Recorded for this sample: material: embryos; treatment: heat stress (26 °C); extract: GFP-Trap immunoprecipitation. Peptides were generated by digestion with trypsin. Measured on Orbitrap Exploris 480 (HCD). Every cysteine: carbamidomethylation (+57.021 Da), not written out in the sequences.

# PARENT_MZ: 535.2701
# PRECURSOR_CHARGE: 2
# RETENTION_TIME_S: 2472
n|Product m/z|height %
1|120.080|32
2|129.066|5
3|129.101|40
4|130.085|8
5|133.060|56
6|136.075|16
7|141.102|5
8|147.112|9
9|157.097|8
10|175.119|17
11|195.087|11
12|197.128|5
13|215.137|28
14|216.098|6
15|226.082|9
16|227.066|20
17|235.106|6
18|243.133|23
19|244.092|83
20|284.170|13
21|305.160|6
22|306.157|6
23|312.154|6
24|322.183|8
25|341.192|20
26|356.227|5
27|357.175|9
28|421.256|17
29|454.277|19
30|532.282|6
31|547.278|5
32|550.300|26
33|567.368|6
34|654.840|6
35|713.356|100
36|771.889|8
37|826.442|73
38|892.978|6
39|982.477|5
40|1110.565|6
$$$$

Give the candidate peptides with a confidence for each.
DQIYEVFR, 99%

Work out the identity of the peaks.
{"y5": 713.356, "b2": 244.092, "y6": 826.442, "imm F": 120.080, "y4": 550.300, "b2-NH3": 227.066, "y1": 175.119, "y3": 421.256, "imm Y": 136.075, "b2-H2O": 226.082, "b3": 357.175, "y2": 322.183, "y4-H2O": 532.282, "y2-NH3": 305.160, "a2": 216.098}